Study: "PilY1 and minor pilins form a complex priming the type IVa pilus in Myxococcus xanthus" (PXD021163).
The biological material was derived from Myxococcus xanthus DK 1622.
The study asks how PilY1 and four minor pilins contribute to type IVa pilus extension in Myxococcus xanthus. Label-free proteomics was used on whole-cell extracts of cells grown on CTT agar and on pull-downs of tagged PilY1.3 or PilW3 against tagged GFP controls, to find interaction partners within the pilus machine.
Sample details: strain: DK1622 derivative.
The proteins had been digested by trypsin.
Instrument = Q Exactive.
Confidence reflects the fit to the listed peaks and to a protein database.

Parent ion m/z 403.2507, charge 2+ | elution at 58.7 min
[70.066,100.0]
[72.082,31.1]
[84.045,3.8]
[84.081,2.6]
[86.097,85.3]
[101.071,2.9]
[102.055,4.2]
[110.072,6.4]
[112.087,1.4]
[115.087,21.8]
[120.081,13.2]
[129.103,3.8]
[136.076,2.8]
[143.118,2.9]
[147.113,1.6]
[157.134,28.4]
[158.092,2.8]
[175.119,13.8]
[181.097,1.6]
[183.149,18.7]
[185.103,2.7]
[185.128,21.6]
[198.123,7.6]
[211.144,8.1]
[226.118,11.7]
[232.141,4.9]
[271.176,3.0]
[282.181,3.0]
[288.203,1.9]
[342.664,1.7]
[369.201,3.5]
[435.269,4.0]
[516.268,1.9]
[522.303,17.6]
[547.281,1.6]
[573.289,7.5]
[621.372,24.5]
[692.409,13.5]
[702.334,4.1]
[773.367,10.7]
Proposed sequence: LAVSFLR
Conf.: 0.99
Next best: n/a
Mods: none
Chemical formula: C38H64N10O9
Mass error: +1.3 ppm
Cleavages seen: 6 of 6
Measured neutral mass: 804.487 Da
Order not fixed by the main ion series: none
Peak labels:
[70.066,100.0] (?)
[72.082,31.1] (immonium V)
[84.045,3.8] (?)
[84.081,2.6] (?)
[86.097,85.3] (immonium L/I)
[101.071,2.9] (?)
[102.055,4.2] (?)
[110.072,6.4] (?)
[112.087,1.4] (immonium R-NH3)
[115.087,21.8] (?)
[120.081,13.2] (immonium F)
[129.103,3.8] (?)
[136.076,2.8] (?)
[143.118,2.9] (?)
[147.113,1.6] (?)
[157.134,28.4] (a2)
[158.092,2.8] (y1-NH3)
[175.119,13.8] (y1)
[181.097,1.6] (?)
[183.149,18.7] (?)
[185.103,2.7] (?)
[185.128,21.6] (b2)
[198.123,7.6] (?)
[211.144,8.1] (?)
[226.118,11.7] (?)
[232.141,4.9] (?)
[271.176,3.0] (y2-NH3)
[282.181,3.0] (?)
[288.203,1.9] (y2)
[342.664,1.7] (?)
[369.201,3.5] (?)
[435.269,4.0] (y3)
[516.268,1.9] (?)
[522.303,17.6] (y4)
[547.281,1.6] (?)
[573.289,7.5] (?)
[621.372,24.5] (y5)
[692.409,13.5] (y6)
[702.334,4.1] (?)
[773.367,10.7] (?)